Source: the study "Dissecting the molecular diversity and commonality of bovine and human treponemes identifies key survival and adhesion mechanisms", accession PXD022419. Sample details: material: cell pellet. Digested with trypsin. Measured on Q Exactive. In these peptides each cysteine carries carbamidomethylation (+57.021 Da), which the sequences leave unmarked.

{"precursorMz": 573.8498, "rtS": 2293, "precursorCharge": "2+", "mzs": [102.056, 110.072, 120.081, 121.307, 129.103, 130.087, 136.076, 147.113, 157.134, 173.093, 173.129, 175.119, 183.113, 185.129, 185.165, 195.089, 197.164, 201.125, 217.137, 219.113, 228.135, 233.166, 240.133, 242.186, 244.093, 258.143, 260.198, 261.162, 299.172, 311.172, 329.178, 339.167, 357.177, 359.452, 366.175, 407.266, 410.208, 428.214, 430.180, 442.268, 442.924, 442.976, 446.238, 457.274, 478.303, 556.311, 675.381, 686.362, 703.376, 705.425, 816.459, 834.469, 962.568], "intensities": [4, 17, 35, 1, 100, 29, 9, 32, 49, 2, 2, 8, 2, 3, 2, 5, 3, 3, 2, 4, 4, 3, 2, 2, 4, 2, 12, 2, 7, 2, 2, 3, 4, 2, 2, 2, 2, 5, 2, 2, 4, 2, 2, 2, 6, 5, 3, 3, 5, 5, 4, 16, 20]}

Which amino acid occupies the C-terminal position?
K, lysine.

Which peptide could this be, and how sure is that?
AIKENIAFIK
Match confidence: 0.99

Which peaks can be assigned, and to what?
102.056 (E immonium) | 120.081 (F immonium) | 129.103 (y1-H2O) | 130.087 (y1-NH3) | 147.113 (y1) | 157.134 (a2) | 185.129 (b2) | 219.113 (internal AF) | 228.135 (internal NI) | 233.166 (internal FI-CO) | 240.133 (internal KE-H2O) | 242.186 (y2-H2O) | 244.093 (internal EN) | 258.143 (internal KE) | 260.198 (y2) | 261.162 (internal FI) | 299.172 (internal NIA) | 339.167 (internal ENI-H2O) | 357.177 (internal ENI) | 407.266 (y3) | 428.214 (internal ENIA) | 442.268 (b4) | 446.238 (internal NIAF) | 478.303 (y4) | 556.311 (b5) | 705.425 (y6) | 816.459 (y7-H2O) | 834.469 (y7) | 962.568 (y8)